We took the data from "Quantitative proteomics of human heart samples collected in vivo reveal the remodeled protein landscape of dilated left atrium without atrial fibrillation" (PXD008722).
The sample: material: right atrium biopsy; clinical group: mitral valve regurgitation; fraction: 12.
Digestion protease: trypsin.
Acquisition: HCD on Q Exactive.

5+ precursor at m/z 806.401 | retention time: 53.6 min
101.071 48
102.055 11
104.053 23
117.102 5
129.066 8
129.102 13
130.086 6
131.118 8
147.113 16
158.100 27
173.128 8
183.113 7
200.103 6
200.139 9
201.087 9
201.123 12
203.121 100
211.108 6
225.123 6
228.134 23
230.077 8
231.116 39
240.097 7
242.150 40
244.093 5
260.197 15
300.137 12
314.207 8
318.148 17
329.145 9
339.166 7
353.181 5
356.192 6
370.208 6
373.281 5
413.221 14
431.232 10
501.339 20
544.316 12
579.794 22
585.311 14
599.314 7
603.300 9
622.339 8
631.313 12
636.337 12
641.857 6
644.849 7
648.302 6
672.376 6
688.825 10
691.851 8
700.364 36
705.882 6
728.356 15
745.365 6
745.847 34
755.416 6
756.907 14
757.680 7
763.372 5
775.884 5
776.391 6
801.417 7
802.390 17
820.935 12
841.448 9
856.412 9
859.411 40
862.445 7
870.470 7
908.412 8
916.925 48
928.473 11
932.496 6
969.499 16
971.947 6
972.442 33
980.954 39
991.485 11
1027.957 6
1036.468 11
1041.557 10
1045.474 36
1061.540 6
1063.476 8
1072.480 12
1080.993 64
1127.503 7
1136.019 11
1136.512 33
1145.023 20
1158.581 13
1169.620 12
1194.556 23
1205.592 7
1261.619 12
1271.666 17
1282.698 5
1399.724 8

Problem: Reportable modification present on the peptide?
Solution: Yes. On the peptide: carbamidomethylation on C29.

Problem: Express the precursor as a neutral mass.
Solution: It comes to 4026.969 Da, via (m/z − 1.00728) × 5.

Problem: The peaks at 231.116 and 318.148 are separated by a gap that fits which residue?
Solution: The two peaks differ by 87.032; this matches serine (S), residue mass 87.032.

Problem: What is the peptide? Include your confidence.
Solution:
1) MVSLLQEKNDLQLQVQAEQDNLNDAEERC[+57.0215]DQLIK (99%)

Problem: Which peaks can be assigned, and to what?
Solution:
- 101.07: Q immonium
- 102.06: E immonium
- 104.05: M immonium
- 129.10: y1-H2O
- 130.09: y1-NH3
- 147.11: y1
- 173.13: int(SL-CO)
- 183.11: int(SL-H2O)
- 200.10: int(QA)
- 200.14: int(QV-CO)
- 201.09: int(AE)
- 201.12: int(SL)
- 203.12: a2
- 228.13: int(QV)
- 230.08: int(ND)
- 231.12: b2
- 242.15: int(LQ)
- 244.09: int(QD)
- 260.20: y2
- 300.14: b3-H2O
- 314.21: int(SLL)
- 318.15: b3
- 329.15: int(QAE)
- 356.19: int(QVQ)
- 370.21: int(QLQ)
- 373.28: y3
- 413.22: b4-H2O
- 431.23: b4
- 501.34: y4
- 544.32: b5
- 579.79: b10²⁺
- 631.31: y10²⁺
- 636.34: b11²⁺
- 672.38: b6
- 688.83: y11²⁺
- 691.85: b12-NH3²⁺
- 700.36: b12²⁺
- 745.85: y12²⁺
- 756.91: b13²⁺
- 776.39: y6
- 801.42: b7
- 802.39: y13²⁺
- 820.94: b14²⁺
- 859.41: y14²⁺
- 870.47: b15²⁺
- 908.41: y15-NH3²⁺
- 916.93: y15²⁺
- 932.50: y7
- 971.95: y16-H2O²⁺
- 972.44: y16-NH3²⁺
- 980.95: y16²⁺
- 1036.47: y17-H2O²⁺
- 1045.47: y17²⁺
- 1061.54: y8
- 1072.48: y18-NH3²⁺
- 1080.99: y18²⁺
- 1136.02: y19-H2O²⁺
- 1136.51: y19-NH3²⁺
- 1145.02: y19²⁺
- 1158.58: b10
- 1194.56: y20²⁺
- 1261.62: y10
- 1271.67: b11
- 1399.72: b12

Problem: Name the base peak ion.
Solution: Assignment for m/z 203.121: a2, i.e. the first 2 residues (MV), charge 1+, minus CO.

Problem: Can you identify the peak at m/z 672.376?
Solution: That peak, m/z 672.376, is b6: the first 6 residues (MVSLLQ), charge 1+.

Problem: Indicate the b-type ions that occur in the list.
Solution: b2, b3, b4, b5, b6, b7, b10, b11, b12, b13, b14 and b15.